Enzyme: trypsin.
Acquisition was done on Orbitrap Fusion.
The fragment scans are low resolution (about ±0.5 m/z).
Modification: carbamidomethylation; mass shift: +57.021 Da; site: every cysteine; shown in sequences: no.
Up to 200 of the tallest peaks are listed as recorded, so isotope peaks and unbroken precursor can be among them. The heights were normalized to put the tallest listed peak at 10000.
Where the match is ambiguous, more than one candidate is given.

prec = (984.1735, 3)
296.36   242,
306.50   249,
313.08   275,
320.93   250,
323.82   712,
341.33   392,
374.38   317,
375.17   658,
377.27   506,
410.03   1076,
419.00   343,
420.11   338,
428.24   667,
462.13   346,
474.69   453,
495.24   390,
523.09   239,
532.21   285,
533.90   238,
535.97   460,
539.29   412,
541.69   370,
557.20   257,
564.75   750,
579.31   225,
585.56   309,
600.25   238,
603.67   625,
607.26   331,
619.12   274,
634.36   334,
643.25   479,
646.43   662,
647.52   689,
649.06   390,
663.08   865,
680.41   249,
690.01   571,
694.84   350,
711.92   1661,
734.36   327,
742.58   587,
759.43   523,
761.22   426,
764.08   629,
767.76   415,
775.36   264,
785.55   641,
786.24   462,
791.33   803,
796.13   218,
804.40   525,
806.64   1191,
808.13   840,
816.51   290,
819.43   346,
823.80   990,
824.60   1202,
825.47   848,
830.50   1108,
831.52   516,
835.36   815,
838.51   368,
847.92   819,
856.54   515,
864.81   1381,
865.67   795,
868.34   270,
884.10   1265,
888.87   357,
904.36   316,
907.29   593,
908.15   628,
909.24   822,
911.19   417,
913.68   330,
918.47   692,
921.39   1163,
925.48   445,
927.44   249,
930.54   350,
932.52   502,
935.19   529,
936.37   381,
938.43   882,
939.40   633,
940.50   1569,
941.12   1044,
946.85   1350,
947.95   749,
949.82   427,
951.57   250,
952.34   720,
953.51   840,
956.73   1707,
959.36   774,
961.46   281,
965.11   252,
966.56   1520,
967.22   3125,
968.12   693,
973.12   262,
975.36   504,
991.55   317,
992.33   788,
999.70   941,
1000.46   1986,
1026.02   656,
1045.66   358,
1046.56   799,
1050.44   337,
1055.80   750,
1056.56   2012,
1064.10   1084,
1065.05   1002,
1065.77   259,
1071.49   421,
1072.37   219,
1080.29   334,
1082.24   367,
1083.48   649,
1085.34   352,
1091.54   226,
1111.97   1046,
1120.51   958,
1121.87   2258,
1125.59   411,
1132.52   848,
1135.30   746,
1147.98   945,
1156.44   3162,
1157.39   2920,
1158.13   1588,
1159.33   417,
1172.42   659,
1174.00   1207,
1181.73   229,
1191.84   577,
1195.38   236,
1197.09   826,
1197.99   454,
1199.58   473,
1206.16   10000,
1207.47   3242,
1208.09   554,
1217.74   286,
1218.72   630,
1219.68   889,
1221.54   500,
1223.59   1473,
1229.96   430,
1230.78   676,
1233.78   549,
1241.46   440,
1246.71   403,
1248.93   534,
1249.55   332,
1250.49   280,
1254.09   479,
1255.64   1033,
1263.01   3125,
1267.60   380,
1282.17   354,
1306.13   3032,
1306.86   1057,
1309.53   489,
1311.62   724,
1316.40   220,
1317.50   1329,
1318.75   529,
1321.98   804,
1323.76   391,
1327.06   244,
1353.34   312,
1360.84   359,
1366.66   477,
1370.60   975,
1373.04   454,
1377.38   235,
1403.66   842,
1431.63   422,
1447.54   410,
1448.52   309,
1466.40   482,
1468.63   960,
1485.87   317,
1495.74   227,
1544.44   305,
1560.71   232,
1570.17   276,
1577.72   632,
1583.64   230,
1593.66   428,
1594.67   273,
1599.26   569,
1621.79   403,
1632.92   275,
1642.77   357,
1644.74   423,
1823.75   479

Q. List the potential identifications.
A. DPQSIVALQSALNFNGGGHINHSIFWK - 0.99

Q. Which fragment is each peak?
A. y5 (680.41) | y9 (1181.73) | y16 2+ (921.39) | y17 2+ (956.73) | y18 2+ (1000.46) | y19 2+ (1064.10) | y20 2+ (1120.51) | y21 2+ (1156.44) | y24 2+ (1306.13) | b4 (428.24) | b12 (1223.59) | b4-H2O (410.03) | b17-H2O 2+ (847.92) | b8 or b24 3+ (824.60)